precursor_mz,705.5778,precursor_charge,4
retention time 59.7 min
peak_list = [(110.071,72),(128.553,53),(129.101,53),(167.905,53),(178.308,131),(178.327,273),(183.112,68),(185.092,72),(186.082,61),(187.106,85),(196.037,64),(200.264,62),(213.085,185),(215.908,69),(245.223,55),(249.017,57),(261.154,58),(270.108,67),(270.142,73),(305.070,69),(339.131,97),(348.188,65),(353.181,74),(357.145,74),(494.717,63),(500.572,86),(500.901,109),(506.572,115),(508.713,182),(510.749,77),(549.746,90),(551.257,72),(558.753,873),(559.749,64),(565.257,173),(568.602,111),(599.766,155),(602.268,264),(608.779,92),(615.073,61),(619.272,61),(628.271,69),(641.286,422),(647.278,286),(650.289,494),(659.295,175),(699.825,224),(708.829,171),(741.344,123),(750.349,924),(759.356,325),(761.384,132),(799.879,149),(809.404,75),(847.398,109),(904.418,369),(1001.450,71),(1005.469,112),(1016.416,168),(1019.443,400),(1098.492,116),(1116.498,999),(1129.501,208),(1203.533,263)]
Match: TN(deam)HFGHTGYISTVTVSPDGSLC(nem)ASGGK
Assignment confidence: very likely, 85%
Modified residues: deamidation on N2 and N-ethylmaleimide on C22 | Mass error: -1.7 ppm | Explained intensity: 73% | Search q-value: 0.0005 | Neutral mass: 2818.282 Da
Fragment annotation:
261.154 → y3
348.188 → y4
647.278 → y6
847.398 → y8
904.418 → y9
1019.443 → y10
1116.498 → y11
558.753 → y11^2
1203.533 → y12
602.268 → y12^2
1016.416 → b9
508.713 → b9^2
1129.501 → b10
565.257 → b10^2
608.779 → b11^2
659.295 → b12^2
708.829 → b13^2
759.356 → b14^2
506.572 → b14^3
568.602 → b16^3
129.101 → y1-H2O
187.106 → y2-NH3
1098.492 → y11-H2O
549.746 → y11-H2O^2
599.766 → b11-H2O^2
650.289 → b12-H2O^2
699.825 → b13-H2O^2
750.349 → b14-H2O^2
799.879 → b15-H2O^2
185.092 → SP internal
213.085 → PD internal
270.108 → PDG internal
110.071 → imm H

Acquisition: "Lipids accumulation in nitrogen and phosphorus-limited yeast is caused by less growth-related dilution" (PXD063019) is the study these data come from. The study covers Yarrowia lipolytica and Rhodotorula toruloides. Protein cleavage by trypsin. Fragmentation = HCD.